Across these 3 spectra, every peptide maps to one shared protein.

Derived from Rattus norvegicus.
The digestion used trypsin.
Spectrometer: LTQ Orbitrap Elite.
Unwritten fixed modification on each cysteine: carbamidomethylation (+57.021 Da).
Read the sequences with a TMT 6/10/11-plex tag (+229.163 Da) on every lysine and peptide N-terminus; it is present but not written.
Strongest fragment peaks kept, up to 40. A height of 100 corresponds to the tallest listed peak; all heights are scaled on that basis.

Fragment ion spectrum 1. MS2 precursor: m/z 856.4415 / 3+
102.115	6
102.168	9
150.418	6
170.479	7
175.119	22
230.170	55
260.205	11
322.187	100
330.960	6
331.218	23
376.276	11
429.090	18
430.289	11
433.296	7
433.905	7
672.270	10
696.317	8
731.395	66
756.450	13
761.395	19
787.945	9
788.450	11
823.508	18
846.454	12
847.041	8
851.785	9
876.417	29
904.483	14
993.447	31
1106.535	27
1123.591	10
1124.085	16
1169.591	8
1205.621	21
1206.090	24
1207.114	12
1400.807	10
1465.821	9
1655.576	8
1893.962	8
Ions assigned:
* 175.119 = y1 +R
* 322.187 = y2 +F
* 696.317 = y5 +QMD
* 993.447 = y8 +PAE
* 1106.535 = y9 +I
* 846.454 = y12(2+) +LKD
* 331.218 = b1 +T
* 430.289 = b2 +V
* 761.395 = b5 +SED
* 876.417 = b6 +D
* 731.395 = b9(2+) +LKD
* 787.945 = b10(2+) +I
* 672.270 = PAEQMD internal
* 230.170 = intact tag
* 788.450 = b10(2+) M+1
Candidates, best first: {"TVSEDDLKDIPAEQMDFR": 0.99}

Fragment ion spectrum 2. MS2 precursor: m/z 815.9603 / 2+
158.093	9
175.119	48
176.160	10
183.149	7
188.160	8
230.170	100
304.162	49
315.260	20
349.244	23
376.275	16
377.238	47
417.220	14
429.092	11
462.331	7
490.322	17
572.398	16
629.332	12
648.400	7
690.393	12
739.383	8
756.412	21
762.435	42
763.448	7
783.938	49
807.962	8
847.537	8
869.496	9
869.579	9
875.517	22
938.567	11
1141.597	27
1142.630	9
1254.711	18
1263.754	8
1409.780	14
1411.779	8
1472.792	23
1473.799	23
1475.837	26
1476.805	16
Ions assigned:
* 175.119 = y1 +R
* 417.220 = y3 +NQ
* 1141.597 = y10
* 377.238 = b1 +F
* 490.322 = b2 +I
* 648.400 = b4 +TG
* 762.435 = b5 +N
* 875.517 = b6 +I
* 158.093 = y1-NH3
* 739.383 = y6-NH3
* 349.244 = a1
* 462.331 = a2
* 230.170 = intact tag
Candidates, best first: {"FITGNIPIENQR": 0.99}

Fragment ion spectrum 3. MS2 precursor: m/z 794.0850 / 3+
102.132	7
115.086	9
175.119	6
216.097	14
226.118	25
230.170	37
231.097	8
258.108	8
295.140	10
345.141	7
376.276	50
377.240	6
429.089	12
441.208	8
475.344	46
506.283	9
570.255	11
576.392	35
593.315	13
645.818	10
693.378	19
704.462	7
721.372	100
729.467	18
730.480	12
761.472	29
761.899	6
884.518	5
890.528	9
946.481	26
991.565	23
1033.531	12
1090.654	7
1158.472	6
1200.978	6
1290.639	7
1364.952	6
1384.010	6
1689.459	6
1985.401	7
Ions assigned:
* 376.276 = y1 +K
* 475.344 = y2 +V
* 576.392 = y3 +T
* 704.462 = y4 +Q
* 761.472 = y5 +G
* 890.528 = y6 +E
* 991.565 = y7 +T
* 377.240 = b1 +F
* 506.283 = b2 +E
* 593.315 = b3 +S
* 721.372 = b4 +Q
* 946.481 = b6 +PQ
* 1033.531 = b7 +S
* 1290.639 = b9 +QE
* 693.378 = a4
* 216.097 = SQ internal
* 226.118 = QP internal
* 231.097 = TE internal
* 258.108 = QE internal
* 345.141 = ESQ internal
* 441.208 = SQPQ internal
* 570.255 = PQSQE internal
* 230.170 = intact tag
Candidates, best first: {"FESQPQSQEVTEGQTVK": 0.99}

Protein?
Myosin light chain kinase, smooth muscle (Mylk, D3ZFU9).